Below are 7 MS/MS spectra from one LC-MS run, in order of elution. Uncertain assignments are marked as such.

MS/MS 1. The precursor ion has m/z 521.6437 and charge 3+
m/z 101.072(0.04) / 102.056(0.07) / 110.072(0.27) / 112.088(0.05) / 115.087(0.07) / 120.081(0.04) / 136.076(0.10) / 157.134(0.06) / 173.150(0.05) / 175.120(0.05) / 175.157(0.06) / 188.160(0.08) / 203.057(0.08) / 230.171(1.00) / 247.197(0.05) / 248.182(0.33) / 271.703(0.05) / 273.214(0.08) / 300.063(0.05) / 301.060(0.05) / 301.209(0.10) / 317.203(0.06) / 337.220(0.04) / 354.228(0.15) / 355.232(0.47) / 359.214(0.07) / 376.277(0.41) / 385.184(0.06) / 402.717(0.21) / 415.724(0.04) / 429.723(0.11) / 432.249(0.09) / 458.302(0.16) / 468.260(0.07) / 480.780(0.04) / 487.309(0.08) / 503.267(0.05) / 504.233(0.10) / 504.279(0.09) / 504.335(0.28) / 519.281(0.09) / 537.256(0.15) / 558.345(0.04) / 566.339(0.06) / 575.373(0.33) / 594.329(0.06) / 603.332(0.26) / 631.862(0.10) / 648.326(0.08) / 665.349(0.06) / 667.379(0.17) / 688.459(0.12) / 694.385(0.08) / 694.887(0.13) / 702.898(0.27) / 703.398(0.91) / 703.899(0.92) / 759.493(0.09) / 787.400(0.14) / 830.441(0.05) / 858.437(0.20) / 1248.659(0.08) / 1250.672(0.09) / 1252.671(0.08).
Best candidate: (tmt)-AMSERALAQK(tmt)
Probability: 99%
Modified residues: a TMT 6/10/11-plex tag on the N-terminus and a TMT 6/10/11-plex tag on K10
Formula: C61[13C]8H121N17[15N]2O19S
Precursor mass error: +4.9 ppm
Explained intensity: 40%
Peptide ends: one end was not made by the enzyme
Interpreted peaks: 376.28: y1, 504.34: y2, 575.37: y3, 688.46: y4, 759.49: y5, 458.30: y6++, 566.34: y8++, 631.86: y9++, 301.21: b1, 432.25: b2, 519.28: b3, 648.33: b4, 402.72: b5++, 594.33: b9++, 487.31: y2-NH3, 558.35: y3-NH3, 787.40: b5-NH3, 858.44: b6-NH3, 429.72: b6-NH3++, 273.21: a1, 101.07: Imm-Q, 102.06: Imm-E, 112.09: Imm-R-NH3, 230.17: tag ion

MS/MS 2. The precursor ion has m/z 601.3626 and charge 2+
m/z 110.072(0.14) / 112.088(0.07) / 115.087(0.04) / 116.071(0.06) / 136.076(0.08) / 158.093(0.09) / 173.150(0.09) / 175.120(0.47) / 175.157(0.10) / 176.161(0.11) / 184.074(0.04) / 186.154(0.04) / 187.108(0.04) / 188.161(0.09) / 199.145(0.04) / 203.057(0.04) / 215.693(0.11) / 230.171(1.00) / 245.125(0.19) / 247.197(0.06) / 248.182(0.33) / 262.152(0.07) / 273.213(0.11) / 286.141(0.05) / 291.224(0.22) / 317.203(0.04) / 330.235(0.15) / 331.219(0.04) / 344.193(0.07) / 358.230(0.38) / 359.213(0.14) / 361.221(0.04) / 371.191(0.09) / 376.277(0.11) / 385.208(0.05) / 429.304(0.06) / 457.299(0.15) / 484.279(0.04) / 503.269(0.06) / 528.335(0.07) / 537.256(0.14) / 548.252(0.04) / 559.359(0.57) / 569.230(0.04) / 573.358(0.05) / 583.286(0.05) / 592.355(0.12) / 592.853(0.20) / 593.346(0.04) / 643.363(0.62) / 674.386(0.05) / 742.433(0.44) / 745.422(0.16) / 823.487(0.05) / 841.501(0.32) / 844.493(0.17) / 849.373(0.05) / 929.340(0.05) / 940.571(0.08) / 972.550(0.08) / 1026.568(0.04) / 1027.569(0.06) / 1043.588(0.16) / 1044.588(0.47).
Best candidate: (tmt)-QVADVVVSR
Probability: 99%
Modified residues: a TMT 6/10/11-plex tag on the N-terminus
Formula: C49[13C]4H93N14[15N]O16
Precursor mass error: +6.4 ppm
Explained intensity: 62%
Peptide ends: one end was not made by the enzyme
Interpreted peaks: 175.12: y1, 262.15: y2, 361.22: y3, 559.36: y5, 674.39: y6, 745.42: y7, 844.49: y8, 358.23: b1, 457.30: b2, 528.34: b3, 643.36: b4, 742.43: b5, 841.50: b6, 940.57: b7, 158.09: y1-NH3, 245.13: y2-NH3, 344.19: y3-NH3, 823.49: b6-H2O, 330.24: a1, 429.30: a2, 592.36: prec-H2O++, 592.85: prec-NH3++, 187.11: int. VS, 199.15: int. VV, 286.14: int. VAD, 385.21: int. VADV, 112.09: Imm-R-NH3, 230.17: tag ion

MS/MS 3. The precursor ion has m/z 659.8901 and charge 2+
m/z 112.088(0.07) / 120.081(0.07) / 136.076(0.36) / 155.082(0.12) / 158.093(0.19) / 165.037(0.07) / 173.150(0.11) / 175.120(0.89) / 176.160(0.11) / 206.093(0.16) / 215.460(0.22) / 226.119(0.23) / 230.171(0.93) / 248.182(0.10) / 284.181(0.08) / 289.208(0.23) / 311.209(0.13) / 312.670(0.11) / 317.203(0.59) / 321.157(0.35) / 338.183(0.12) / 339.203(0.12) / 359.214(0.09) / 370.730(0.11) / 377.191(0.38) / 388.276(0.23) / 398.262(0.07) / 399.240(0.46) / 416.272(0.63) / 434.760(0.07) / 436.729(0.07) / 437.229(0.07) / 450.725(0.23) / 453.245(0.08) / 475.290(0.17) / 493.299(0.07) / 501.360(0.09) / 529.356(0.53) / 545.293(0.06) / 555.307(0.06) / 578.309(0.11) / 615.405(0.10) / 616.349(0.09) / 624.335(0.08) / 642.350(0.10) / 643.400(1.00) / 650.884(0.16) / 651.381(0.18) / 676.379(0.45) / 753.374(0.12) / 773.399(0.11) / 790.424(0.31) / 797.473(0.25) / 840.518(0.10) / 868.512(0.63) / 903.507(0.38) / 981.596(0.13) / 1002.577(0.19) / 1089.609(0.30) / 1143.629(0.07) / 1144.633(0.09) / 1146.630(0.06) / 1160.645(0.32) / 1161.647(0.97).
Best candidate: (tmt)-SVINPGAIYR
Probability: 99%
Modified residues: a TMT 6/10/11-plex tag on the N-terminus
Formula: C57[13C]4H100N15[15N]O16
Precursor mass error: +3.7 ppm
Explained intensity: 64%
Peptide ends: one end was not made by the enzyme
Interpreted peaks: 175.12: y1, 338.18: y2, 676.38: y6, 790.42: y7, 903.51: y8, 1002.58: y9, 317.20: b1, 416.27: b2, 529.36: b3, 643.40: b4, 797.47: b6, 868.51: b7, 981.60: b8, 158.09: y1-NH3, 321.16: y2-NH3, 773.40: y7-NH3, 398.26: b2-H2O, 289.21: a1, 388.28: a2, 501.36: a3, 615.41: a4, 840.52: a7, 650.88: prec-H2O++, 651.38: prec-NH3++, 155.08: int. PG, 226.12: int. PGA, 339.20: int. PGAI, 112.09: Imm-R-NH3, 136.08: Imm-Y, 230.17: tag ion

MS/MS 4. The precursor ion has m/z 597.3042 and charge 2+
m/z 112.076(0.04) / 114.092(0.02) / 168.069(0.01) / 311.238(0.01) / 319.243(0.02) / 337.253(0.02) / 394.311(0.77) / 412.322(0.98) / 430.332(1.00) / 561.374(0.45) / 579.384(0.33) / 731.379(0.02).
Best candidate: (tmt)-ETVGDLEAM
Probability: 60%
Interpreted peaks: 731.38: b5

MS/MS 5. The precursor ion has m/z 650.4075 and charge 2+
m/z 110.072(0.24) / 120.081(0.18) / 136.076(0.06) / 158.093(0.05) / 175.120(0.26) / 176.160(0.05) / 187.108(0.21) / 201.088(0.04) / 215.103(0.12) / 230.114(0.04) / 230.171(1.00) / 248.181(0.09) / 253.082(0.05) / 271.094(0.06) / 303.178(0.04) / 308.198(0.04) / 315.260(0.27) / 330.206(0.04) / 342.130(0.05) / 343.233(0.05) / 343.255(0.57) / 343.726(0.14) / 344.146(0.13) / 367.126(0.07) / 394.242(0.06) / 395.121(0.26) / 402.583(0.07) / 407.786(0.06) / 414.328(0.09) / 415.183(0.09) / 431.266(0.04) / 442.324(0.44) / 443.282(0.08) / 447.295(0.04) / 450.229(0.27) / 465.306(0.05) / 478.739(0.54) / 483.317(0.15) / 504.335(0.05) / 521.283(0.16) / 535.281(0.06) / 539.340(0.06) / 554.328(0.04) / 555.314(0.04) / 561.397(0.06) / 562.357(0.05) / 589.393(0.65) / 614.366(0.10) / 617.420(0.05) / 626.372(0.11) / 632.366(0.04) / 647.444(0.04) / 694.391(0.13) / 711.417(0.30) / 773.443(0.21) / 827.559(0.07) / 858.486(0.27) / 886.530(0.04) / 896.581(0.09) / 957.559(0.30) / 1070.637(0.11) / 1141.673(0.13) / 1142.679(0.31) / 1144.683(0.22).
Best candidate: (tmt)-LVFPPLTQR
Probability: 99%
Modified residues: a TMT 6/10/11-plex tag on the N-terminus
Formula: C59[13C]4H103N14[15N]O14
Precursor mass error: +7.0 ppm
Explained intensity: 49%
Peptide ends: one end was not made by the enzyme
Interpreted peaks: 175.12: y1, 303.18: y2, 614.37: y5, 711.42: y6, 858.49: y7, 957.56: y8, 343.26: b1, 442.32: b2, 589.39: b3, 896.58: b6, 158.09: y1-NH3, 694.39: y6-NH3, 315.26: a1, 414.33: a2, 561.40: a3, 308.20: int. PPL, 120.08: Imm-F, 230.17: tag ion

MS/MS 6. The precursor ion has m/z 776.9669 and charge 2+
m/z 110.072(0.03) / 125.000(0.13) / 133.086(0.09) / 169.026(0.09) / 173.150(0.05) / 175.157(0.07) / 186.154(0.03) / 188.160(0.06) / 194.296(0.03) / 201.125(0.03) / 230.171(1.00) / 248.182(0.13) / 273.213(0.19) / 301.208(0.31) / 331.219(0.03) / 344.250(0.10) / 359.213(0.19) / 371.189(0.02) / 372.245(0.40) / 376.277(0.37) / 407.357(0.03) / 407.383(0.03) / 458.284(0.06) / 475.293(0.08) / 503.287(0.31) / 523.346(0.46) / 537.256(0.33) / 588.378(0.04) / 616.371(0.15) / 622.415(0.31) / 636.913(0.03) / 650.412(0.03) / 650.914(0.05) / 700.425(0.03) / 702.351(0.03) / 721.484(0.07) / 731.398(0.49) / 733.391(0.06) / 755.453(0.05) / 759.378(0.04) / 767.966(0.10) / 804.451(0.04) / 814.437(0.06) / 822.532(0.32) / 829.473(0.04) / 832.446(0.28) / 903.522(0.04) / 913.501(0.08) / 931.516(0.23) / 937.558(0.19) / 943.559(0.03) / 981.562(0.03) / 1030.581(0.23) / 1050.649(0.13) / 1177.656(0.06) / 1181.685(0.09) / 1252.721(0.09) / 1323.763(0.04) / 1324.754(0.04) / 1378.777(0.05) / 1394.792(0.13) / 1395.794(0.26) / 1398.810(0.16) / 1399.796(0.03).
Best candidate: (tmt)-AAMLDTVVFK(tmt)
Probability: 99%
Modified residues: a TMT 6/10/11-plex tag on the N-terminus and a TMT 6/10/11-plex tag on K10
Formula: C66[13C]8H123N13[15N]2O18S
Precursor mass error: +5.9 ppm
Explained intensity: 71%
Peptide ends: one end was not made by the enzyme
Interpreted peaks: 376.28: y1, 523.35: y2, 622.42: y3, 721.48: y4, 822.53: y5, 937.56: y6, 1050.65: y7, 1181.69: y8, 1252.72: y9, 301.21: b1, 372.25: b2, 503.29: b3, 616.37: b4, 731.40: b5, 832.45: b6, 931.52: b7, 1030.58: b8, 1177.66: b9, 814.44: b6-H2O, 913.50: b7-H2O, 273.21: a1, 344.25: a2, 475.29: a3, 588.38: a4, 804.45: a6, 903.52: a7, 767.97: prec-H2O++, 201.13: int. TV, 230.17: tag ion

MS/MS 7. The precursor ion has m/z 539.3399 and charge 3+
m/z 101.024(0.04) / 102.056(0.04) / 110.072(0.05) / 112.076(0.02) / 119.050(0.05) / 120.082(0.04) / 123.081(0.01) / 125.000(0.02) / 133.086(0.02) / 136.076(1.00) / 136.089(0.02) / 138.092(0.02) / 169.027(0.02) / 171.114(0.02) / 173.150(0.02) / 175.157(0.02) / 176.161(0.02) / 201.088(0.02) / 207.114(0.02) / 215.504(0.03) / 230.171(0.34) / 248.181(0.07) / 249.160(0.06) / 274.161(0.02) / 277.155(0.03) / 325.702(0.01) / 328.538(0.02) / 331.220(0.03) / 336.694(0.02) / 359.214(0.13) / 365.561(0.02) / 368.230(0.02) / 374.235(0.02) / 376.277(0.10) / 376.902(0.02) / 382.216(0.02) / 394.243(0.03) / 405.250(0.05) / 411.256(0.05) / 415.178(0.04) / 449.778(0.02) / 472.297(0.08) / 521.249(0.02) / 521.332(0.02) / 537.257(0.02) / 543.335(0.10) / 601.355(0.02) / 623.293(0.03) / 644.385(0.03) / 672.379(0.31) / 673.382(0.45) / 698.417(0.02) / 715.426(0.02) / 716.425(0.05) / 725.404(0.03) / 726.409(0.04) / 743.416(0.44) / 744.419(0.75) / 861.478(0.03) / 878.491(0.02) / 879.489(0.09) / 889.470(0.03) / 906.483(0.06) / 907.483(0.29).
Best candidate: (tmt)-EIAEAK(tmt)QIVR at M+1
Probability: 95%
Modified residues: a TMT 6/10/11-plex tag on the N-terminus and a TMT 6/10/11-plex tag on K6
Formula: C66[13C]8H129N17[15N]2O20
Explained intensity: 50%
Interpreted peaks: 359.21: b1, 472.30: b2, 543.34: b3, 672.38: b4, 743.42: b5, 725.40: b5-H2O, 331.22: a1, 644.39: a4, 102.06: Imm-E, 230.17: tag ion, 673.38: b4 iso1, 726.41: b5-H2O iso1, 744.42: b5 iso1

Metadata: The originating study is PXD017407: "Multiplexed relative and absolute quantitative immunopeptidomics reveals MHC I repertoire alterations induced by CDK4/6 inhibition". The origin of the sample is Homo sapiens. The study develops a quantitative immunopeptidomics platform that uses heavy isotope-coded peptide MHC standards and TMT multiplexing to measure MHC class I peptide repertoire changes. Melanoma cell lines were treated with the CDK4/6 inhibitor palbociclib (1 or 10 µM, 72 h) or DMSO, with three biological replicates per condition pooled into TMT 6-plex runs; interferon-gamma stimulation was also profiled. The sample: strain: SK-MEL-28; material: cultured cells; extract: MHC class I immunoprecipitated peptides. The digesting enzyme was trypsin. Acquisition details: instrument Q Exactive HF, fragmentation HCD.